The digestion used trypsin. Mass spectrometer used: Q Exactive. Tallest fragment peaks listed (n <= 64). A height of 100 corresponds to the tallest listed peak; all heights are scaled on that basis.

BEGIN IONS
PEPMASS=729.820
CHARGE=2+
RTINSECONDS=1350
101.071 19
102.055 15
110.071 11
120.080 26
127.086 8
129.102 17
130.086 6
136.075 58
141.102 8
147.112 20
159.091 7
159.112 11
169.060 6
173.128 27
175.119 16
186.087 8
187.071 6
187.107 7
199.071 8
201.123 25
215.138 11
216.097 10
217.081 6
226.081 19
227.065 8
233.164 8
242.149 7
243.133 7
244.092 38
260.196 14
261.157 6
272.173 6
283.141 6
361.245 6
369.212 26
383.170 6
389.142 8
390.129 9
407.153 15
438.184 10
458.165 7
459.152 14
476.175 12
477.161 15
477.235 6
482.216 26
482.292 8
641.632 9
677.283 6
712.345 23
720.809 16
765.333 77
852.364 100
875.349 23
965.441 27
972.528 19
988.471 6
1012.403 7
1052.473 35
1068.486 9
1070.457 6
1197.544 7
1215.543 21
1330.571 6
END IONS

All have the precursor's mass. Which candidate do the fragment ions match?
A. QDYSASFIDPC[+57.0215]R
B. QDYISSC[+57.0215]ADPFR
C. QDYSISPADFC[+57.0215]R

Pick C, QDYSISPADFC[+57.0215]R. Matched b and y ions stand at 7 for A, 9 for B and 11 for C.

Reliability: 99%
What each peak is: 101.071 a1+, 120.080 immonium F, 136.075 immonium Y, 173.128 internal SI-CO, 175.119 y1+, 187.071 internal AD, 201.123 internal SI, 216.097 a2+, 226.081 b2-H2O+, 227.065 b2-NH3+, 244.092 b2+, 369.212 internal ISPA, 383.170 y6++, 389.142 b3-H2O+, 390.129 b3-NH3+, 407.153 b3+, 476.175 b4-H2O+, 477.161 b4-NH3+, 482.216 y3+, 677.283 b6-NH3+, 720.809 precursor-H2O++, 765.333 y6+, 852.364 y7+, 965.441 y8+, 1052.473 y9+, 1197.544 y10-H2O+, 1215.543 y10+, 1330.571 y11+